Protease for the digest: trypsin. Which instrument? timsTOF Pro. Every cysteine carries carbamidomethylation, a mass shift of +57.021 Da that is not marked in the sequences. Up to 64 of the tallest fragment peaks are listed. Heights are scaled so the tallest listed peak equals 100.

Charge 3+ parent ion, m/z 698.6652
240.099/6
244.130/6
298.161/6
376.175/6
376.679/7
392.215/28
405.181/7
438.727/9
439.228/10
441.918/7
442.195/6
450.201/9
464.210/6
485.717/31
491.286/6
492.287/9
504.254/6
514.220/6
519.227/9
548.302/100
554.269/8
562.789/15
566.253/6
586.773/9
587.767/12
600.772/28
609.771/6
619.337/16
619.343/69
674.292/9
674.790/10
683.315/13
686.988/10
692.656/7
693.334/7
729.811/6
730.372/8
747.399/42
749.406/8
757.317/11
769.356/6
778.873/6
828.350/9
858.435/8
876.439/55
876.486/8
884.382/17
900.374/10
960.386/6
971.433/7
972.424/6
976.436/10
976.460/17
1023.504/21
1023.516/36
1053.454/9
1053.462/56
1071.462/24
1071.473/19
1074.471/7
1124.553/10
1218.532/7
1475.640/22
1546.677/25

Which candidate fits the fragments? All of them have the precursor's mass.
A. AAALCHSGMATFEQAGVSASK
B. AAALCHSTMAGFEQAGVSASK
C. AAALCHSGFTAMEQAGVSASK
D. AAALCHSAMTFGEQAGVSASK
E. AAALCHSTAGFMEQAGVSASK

A, peptide AAALCHSGMATFEQAGVSASK. b and y ions matched: 20 for A, 16 for B, 15 for C, 14 for D and 15 for E.

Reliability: secure, 99%
Peak annotations:
244.130	internal GVS
392.215	y4
438.727	y9++
450.201	b9++
485.717	b10++
491.286	y5
548.302	y6
554.269	y11-NH3++
562.789	y11++
600.772	b12-H2O++
609.771	b12++
619.343	y7
674.292	b13++
674.790	b13++ iso1
683.315	y14-H2O++
692.656	p-H2O+++
729.811	b14-NH3++
730.372	y8-NH3
747.399	y8
858.435	y9-H2O
876.439	y9
884.382	y17++
976.460	y19++
1023.516	y10
1053.462	b11-H2O
1071.473	b11
1124.553	y11
1218.532	b12
1475.640	b14
1546.677	b15